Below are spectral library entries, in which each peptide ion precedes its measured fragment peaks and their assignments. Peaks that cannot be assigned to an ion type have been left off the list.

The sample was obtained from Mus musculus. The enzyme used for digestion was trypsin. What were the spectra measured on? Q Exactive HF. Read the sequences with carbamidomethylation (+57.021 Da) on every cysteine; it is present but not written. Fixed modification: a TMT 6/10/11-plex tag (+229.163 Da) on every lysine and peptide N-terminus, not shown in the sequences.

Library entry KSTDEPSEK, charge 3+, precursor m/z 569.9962
230.170(1000) = intact tag, 294.218(41) = b1 2+, 337.734(52) = b2 2+, 358.265(161) = y1-H2O, 376.276(394) = y1,
445.771(638) = b4 2+, 505.318(95) = y2, 510.293(85) = b5 2+, 558.819(44) = b6 2+, 587.429(71) = b1,
592.351(144) = y3, 689.404(335) = y4, 800.436(64) = y5-H2O, 818.447(97) = y5, 890.535(153) = b4,
1019.582(40) = b5, 1121.554(40) = y8
Conf.: very high

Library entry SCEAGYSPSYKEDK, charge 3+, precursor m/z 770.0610
133.043(68) = immonium C(cam), 136.076(134) = immonium Y, 230.170(1000) = intact tag, 289.207(85) = a1, 290.080(55) = int CE,
317.202(121) = b1, 361.117(36) = int CEA, 376.275(432) = y1, 449.237(78) = a2, 477.232(86) = b2,
489.305(38) = y4 2+, 491.302(88) = y2, 570.838(16) = y5 2+, 578.280(119) = a3, 602.335(40) = y3-H2O,
606.275(211) = b3, 620.345(92) = y3, 649.318(38) = a4, 662.879(108) = y7 2+, 677.312(124) = b4,
706.393(51) = y8 2+, 734.333(236) = b5, 844.922(13) = b11 2+, 851.956(15) = y11 2+, 869.402(142) = a6,
897.396(141) = b6, 949.482(33) = int PSYKED, 956.433(46) = a7, 966.416(15) = b7-H2O, 966.956(37) = b13 2+,
977.604(31) = y4, 984.428(118) = b7, 1227.697(26) = y6, 1324.749(71) = y7, 1411.781(25) = y8
Conf.: very high

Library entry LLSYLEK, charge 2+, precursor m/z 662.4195
136.076(66) = immonium Y, 183.113(13) = int LS-H2O, 201.124(16) = int LS, 230.170(1000) = intact tag, 251.103(14) = int SY,
315.260(260) = a1, 343.254(372) = b1, 346.175(13) = int LSY-H2O, 364.186(17) = int LSY, 376.276(319) = y1,
428.343(39) = a2, 456.338(145) = b2, 487.308(13) = y2-H2O, 505.319(117) = y2, 515.375(14) = a3,
525.359(54) = b3-H2O, 543.371(150) = b3, 618.403(108) = y3, 678.440(51) = a4, 688.423(63) = b4-H2O,
706.433(98) = b4, 781.466(68) = y4, 819.518(56) = b5, 868.499(111) = y5, 948.558(37) = b6,
981.585(71) = y6
Conf.: very high

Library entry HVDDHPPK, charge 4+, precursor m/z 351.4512
184.118(46) = b1 2+, 230.170(1000) = intact tag, 237.168(162) = y2 2+, 285.694(44) = y3 2+, 291.166(31) = b3 2+,
339.234(118) = a1, 367.229(304) = b1, 376.275(796) = y1, 466.297(62) = b2, 473.328(653) = y2,
570.381(65) = y3, 581.324(109) = b3, 696.351(183) = b4
Conf.: very high